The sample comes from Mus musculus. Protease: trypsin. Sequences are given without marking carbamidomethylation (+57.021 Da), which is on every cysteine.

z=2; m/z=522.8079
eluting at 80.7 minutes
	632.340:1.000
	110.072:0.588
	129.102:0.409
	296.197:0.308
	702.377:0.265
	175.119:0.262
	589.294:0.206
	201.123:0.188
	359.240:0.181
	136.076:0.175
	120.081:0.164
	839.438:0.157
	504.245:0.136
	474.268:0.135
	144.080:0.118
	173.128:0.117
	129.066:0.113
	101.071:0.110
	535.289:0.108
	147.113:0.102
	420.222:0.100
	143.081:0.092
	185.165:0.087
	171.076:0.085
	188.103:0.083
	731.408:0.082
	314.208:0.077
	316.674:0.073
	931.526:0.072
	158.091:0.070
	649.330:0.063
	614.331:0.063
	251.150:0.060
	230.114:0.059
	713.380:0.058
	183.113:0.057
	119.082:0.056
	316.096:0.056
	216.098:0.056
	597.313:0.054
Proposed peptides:
- ISLVPPYQK [almost certain, 99%]
Elemental formula: C50H81N11O13
Cleavages seen: 6 of 8
Protein match: Protein phosphatase 1 regulatory subunit 3A (Ppp1r3a, Q99MR9)
Precursor neutral mass: 1043.601 Da
Order taken from the database: P6-Q8
Marked peaks:
  101.071 immonium Q
  129.102 y1-H2O
  136.076 immonium Y
  147.113 y1
  173.128 a2
  183.113 b2-H2O
  201.123 b2
  296.197 b3-H2O
  314.208 b3
  316.674 y5++
  420.222 y3-H2O
  535.289 y4
  632.340 y5
  731.408 y6
  931.526 y8